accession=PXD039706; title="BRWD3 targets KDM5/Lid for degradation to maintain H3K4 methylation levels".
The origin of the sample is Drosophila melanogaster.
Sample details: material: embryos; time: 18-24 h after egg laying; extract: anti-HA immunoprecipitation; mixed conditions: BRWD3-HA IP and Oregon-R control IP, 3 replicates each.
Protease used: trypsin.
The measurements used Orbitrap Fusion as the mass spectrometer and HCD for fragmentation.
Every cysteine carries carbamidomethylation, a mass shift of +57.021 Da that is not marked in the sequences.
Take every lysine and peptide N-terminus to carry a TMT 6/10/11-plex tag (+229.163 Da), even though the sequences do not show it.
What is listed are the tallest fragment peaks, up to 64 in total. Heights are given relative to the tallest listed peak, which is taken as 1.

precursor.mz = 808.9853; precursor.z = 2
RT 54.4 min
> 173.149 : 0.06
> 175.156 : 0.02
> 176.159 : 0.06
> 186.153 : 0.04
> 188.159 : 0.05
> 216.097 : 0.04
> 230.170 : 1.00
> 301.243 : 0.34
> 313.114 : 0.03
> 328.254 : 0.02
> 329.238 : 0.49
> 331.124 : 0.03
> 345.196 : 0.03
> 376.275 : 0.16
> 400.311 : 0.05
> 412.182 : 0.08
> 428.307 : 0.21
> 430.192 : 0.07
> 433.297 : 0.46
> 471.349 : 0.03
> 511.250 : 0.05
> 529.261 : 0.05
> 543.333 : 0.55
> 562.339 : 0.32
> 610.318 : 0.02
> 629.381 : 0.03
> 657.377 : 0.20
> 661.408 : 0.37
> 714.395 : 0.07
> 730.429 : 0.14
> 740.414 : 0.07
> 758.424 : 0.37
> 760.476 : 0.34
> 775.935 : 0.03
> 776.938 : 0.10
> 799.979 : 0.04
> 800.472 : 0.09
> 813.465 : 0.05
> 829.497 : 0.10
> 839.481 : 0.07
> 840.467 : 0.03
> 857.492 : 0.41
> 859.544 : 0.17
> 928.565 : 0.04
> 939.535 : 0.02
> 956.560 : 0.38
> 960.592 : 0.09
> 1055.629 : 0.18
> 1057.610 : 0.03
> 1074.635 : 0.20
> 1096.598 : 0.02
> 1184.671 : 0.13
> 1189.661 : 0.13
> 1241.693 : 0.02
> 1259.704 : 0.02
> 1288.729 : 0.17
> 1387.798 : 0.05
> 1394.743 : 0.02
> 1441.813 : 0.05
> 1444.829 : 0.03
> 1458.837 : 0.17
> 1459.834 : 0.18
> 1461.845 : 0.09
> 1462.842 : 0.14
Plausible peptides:
- VVDNTVVVEGK 99%
Mods: only the fixed ones; Molecular formula: C66[13C]8H127N15[15N]2O22; Precursor mass error: +0.6 ppm; Order not shown by the fragments: none
Annotation: int(NT) = 216.097, whole tag = 230.170, a1 = 301.243, int(DNT-H2O) = 313.114, b1 = 329.238, int(DNT) = 331.124, y1 = 376.275, a2 = 400.311, b2 = 428.307, int(VDNT) = 430.192, y2 = 433.297, b3 = 543.333, y3 = 562.339, a4 = 629.381, b4 = 657.377, y4 = 661.408, a5 = 730.429, b5-H2O = 740.414, b5 = 758.424, y5 = 760.476, precursor-H2O^2+ = 799.979, precursor-NH3^2+ = 800.472, a6 = 829.497, b6-H2O = 839.481, b6-NH3 = 840.467, b6 = 857.492, y6 = 859.544, a7 = 928.565, b7-NH3 = 939.535, b7 = 956.560, y7 = 960.592, b8 = 1055.629, y8-NH3 = 1057.610, y8 = 1074.635, b9 = 1184.671, y9 = 1189.661, b10 = 1241.693, y10 = 1288.729